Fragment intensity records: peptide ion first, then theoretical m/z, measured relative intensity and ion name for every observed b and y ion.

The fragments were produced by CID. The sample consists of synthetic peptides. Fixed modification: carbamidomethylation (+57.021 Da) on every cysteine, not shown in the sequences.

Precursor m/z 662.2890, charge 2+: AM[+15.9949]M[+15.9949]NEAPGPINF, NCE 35
(219.080,1) b(2)
(280.129,4) y(2)
(366.115,1) b(3)
(393.213,1) y(3)
(480.158,4) b(4)
(490.266,3) y(4)
(547.287,4) y(5)
(609.201,38) b(5)
(644.340,100) y(6)
(680.238,53) b(6)
(715.377,39) y(7)
(777.291,2) b(7)
(834.312,3) b(8)
(844.420,1) y(8)
(931.365,2) b(9)
(958.463,1) y(9)
(1044.449,9) b(10)
(1105.498,1) y(10)
(1158.492,2) b(11)

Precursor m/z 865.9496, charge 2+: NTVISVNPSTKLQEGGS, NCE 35
(315.166,9) b(3)
(349.135,11) y(4)
(410.214,2) y(8)++
(428.250,12) b(4)
(477.194,9) y(5)
(502.256,1) y(10)++
(515.282,4) b(5)
(559.278,1) y(11)++
(571.314,4) b(11)++
(590.278,5) y(6)
(614.351,11) b(6)
(627.856,6) b(12)++
(652.328,2) y(13)++
(691.886,32) b(13)++
(708.870,4) y(14)++
(718.373,7) y(7)
(728.394,16) b(7)
(756.407,100) b(14)++
(758.404,11) y(15)++
(784.918,38) b(15)++
(813.428,91) b(16)++
(819.421,5) y(8)
(825.446,3) b(8)
(906.453,3) y(9)
(912.479,2) b(9)
(1003.505,54) y(10)
(1013.526,5) b(10)
(1117.548,50) y(11)
(1141.621,11) b(11)
(1216.617,7) y(12)
(1254.705,50) b(12)
(1303.649,25) y(13)
(1382.764,60) b(13)
(1416.733,9) y(14)
(1511.806,4) b(14)
(1515.801,1) y(15)
(1568.828,1) b(15)

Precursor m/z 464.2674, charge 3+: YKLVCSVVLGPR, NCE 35
(146.586,1) b(2)++
(165.100,1) y(3)++
(175.119,1) y(1)
(203.128,1) b(3)++
(221.642,6) y(4)++
(271.176,16) y(5)++
(272.172,8) y(2)
(292.166,4) b(2)
(320.711,1) y(6)++
(329.193,100) y(3)
(332.678,2) b(5)++
(364.227,1) y(7)++
(376.194,2) b(6)++
(405.250,4) b(3)
(425.728,41) b(7)++
(442.277,52) y(4)
(444.242,6) y(8)++
(475.262,31) b(8)++
(493.776,1) y(9)++
(504.318,4) b(4)
(531.804,93) b(9)++
(541.346,56) y(5)
(550.318,1) y(10)++
(560.315,7) b(10)++
(608.842,1) b(11)++
(614.366,1) y(11)++
(640.414,2) y(6)
(664.349,2) b(5)
(727.446,1) y(7)
(751.381,4) b(6)
(850.449,15) b(7)
(887.477,1) y(8)
(949.518,7) b(8)
(1099.629,1) y(10)

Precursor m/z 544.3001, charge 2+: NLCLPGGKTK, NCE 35
(228.134,12) b(2)
(248.160,3) y(2)
(294.179,1) y(6)++
(350.721,1) y(7)++
(376.255,1) y(3)
(388.165,35) b(3)
(430.737,17) y(8)++
(433.277,2) y(4)
(487.279,10) y(9)++
(490.298,5) y(5)
(501.249,11) b(4)
(587.351,100) y(6)
(598.302,1) b(5)
(655.323,1) b(6)
(700.435,37) y(7)
(712.345,1) b(7)
(840.440,2) b(8)
(860.466,64) y(8)
(941.487,5) b(9)
(973.550,1) y(9)

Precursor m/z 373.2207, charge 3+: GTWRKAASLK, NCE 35
(147.113,15) y(1)
(159.076,19) b(2)
(174.118,1) y(3)++
(209.637,1) y(4)++
(245.155,2) y(5)++
(251.132,1) b(4)++
(260.197,2) y(2)
(309.203,3) y(6)++
(315.180,3) b(5)++
(345.156,1) b(3)
(347.229,24) y(3)
(350.698,27) b(6)++
(386.217,7) b(7)++
(387.253,9) y(7)++
(418.266,24) y(4)
(429.733,5) b(8)++
(480.293,100) y(8)++
(486.275,47) b(9)++
(489.303,21) y(5)
(501.257,5) b(4)
(530.817,1) y(9)++
(617.398,2) y(6)
(629.352,7) b(5)
(700.389,3) b(6)
(771.426,3) b(7)
(773.499,1) y(7)
(858.458,1) b(8)

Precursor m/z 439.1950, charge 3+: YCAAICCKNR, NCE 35
(145.085,1) y(2)++
(175.119,2) y(1)
(209.132,6) y(3)++
(289.147,1) y(4)++
(289.162,1) y(2)
(324.101,19) b(2)
(369.163,4) y(5)++
(395.138,5) b(3)
(417.257,16) y(3)
(425.705,8) y(6)++
(461.223,15) y(7)++
(466.175,1) b(4)
(496.742,100) y(8)++
(571.233,1) b(9)++
(576.757,42) y(9)++
(577.287,42) y(4)
(579.260,1) b(5)
(737.318,1) y(5)
(739.290,1) b(6)
(850.402,1) y(6)
(899.321,1) b(7)
(921.439,1) y(7)
(1027.416,1) b(8)